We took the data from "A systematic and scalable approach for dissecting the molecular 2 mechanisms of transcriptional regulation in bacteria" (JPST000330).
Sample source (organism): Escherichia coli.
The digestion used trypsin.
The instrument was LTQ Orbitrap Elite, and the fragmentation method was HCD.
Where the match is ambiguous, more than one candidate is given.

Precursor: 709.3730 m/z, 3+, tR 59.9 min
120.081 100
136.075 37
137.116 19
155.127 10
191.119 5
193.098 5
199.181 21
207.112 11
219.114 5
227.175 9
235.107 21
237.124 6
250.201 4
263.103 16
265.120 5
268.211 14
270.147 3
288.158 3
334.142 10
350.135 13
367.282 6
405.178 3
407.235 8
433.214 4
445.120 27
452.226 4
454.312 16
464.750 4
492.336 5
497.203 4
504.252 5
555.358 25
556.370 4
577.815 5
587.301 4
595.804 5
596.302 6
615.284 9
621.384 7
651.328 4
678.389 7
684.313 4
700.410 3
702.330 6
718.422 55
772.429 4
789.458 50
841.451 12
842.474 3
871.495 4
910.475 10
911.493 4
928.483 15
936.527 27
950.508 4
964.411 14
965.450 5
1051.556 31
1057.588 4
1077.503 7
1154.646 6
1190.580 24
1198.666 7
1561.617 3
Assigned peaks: 155.127 y1 +K[Label:13C(6)15N(2)]; 268.211 y2 +L; 367.282 y3 +V; 454.312 y4 +S; 555.358 y5 +T; 718.422 y6 +Y; 789.458 y7 +A; 936.527 y8 +F; 1051.556 y9 +D; 227.175 b2 +LL; 678.389 b6; 841.451 b7 +Y; 928.483 b8 +S; 464.750 b8++; 1190.580 b10 +FD; 137.116 y1-H2O; 250.201 y2-H2O; 700.410 y6-H2O; 772.429 y7-NH3; 910.475 b8-H2O; 199.181 a2; 191.119 internal FA-CO; 207.112 internal SF-CO; 219.114 internal FA; 235.107 internal SF; 237.124 internal YT-CO; 263.103 internal FD; 265.120 internal YT; 334.142 internal DFA; 350.135 internal EGY; 452.226 internal K[Label:13C(6)15N(2)]EEG; 497.203 internal SFDF; 120.081 imm F; 136.075 imm Y
Top hit: LLK[Label:13C(6)15N(2)]EEGYSFDFAYTSVLK[Label:13C(6)15N(2)]
Conf.: almost certain
Mods: a heavy SILAC label on K3 and a heavy SILAC label on K18 | Calculated monoisotopic mass: 2125.0954 Da | Precursor mass error: +0.8 ppm | Explained intensity: 77% | Bonds covered: 13 of 17 | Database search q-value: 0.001 | Protein: 2,3-bisphosphoglycerate-dependent phosphoglycerate mutase (gpmA, P62709) | Organism: Escherichia coli | Neutral mass: 2125.097 Da | Order taken from the database: K3-G6